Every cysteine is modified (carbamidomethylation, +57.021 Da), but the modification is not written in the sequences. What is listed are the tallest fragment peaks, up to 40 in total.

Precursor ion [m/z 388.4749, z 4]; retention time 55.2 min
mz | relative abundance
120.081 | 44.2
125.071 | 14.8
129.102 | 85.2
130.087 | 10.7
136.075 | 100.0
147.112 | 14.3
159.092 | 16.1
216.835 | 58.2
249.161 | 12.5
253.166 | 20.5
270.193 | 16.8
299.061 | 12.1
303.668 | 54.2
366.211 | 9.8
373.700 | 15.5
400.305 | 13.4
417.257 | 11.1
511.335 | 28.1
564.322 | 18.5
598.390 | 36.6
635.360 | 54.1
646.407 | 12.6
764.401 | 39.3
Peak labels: 147.112 y1 | 417.257 y3 | 564.322 y4 | 635.360 y5 | 764.401 y6 | 270.193 b2 | 511.335 b4 | 129.102 y1-H2O | 130.087 y1-NH3 | 373.700 y6-H2O^2 | 253.166 b2-NH3 | 120.081 immonium F | 136.075 immonium Y
Rank 1: IRLQYLEAFNRK - secure, 99%
PTMs: none | Precursor mass error: -1.5 ppm | Explained intensity: 66% | Bond coverage: 7 of 11 | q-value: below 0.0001 | From protein: phosphoenolpyruvate carboxykinase (ATP) (IGS65_001645, A0AAX1K3W5) | Protein's organism: Streptococcus mutans | Residues the ladder does not order: I1-R2, L3-Q4, Y5-L6, N10-R11

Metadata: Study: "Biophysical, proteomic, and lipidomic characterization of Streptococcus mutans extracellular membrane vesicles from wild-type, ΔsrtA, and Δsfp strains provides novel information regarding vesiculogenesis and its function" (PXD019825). Source organism: Streptococcus mutans serotype C. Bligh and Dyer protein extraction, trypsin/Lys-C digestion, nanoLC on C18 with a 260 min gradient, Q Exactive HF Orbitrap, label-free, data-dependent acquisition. Experimental condition: material: cytoplasmic membrane; medium: Terleckyj defined medium; genotype: wild type. Peptides were produced with trypsin as the protease. Spectra were acquired on Q Exactive HF.